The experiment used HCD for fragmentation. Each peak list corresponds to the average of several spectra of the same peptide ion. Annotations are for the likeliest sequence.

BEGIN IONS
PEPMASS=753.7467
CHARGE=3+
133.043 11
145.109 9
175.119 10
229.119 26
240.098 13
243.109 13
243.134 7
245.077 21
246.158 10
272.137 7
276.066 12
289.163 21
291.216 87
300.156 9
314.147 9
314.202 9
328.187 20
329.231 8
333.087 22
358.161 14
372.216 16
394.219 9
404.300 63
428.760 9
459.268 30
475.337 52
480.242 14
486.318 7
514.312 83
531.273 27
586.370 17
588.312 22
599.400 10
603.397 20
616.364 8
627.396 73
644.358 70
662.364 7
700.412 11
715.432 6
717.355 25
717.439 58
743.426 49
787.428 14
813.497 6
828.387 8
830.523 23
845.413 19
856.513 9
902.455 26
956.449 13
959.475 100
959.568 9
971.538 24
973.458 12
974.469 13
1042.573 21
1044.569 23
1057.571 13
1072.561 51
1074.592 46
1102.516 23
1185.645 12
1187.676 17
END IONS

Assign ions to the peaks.
y1 +K(itraq4) 291.22 | y2 +L 404.30 | y3 +A 475.34 | y4 +Q 603.40 | y5 +N 717.44 | y6 +L 830.52 | y7 +E 959.57 | y8 +D 1074.59 | y9 +I 1187.68 | b2 +(itraq4)-AL 329.23 | b4 +NA 514.31 | b5 +L 627.40 | b6 +C(cam) 787.43 | b7 +D 902.46 | b8 +G 959.48 | b9 +L 1072.56 | b10 +I 1185.65 | y4-NH3 586.37 | y5-NH3 700.41 | y6-NH3 813.50 | y8-NH3 1057.57 | a4 486.32 | a5 599.40 | a9 1044.57 | internal-ID 229.12 | internal-NQ 243.11 | internal-EL 243.13 | internal-DE 245.08 | internal-C(cam)D 276.07 | internal-NQA 314.15 | internal-C(cam)DG 333.09 | internal-IDE 358.16 | imm. C(cam) 133.04 | cleaved tag 145.11

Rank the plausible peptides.
(itraq4)-ALNALC(cam)DGLIDELNQALK(itraq4) - 99%

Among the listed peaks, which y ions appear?
y1, y2, y3, y4, y5, y6, y7, y8 and y9.

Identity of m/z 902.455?
The peak at m/z 902.455 is assigned to b7, which represents the first 7 residues (ALNALCD), charge 1+.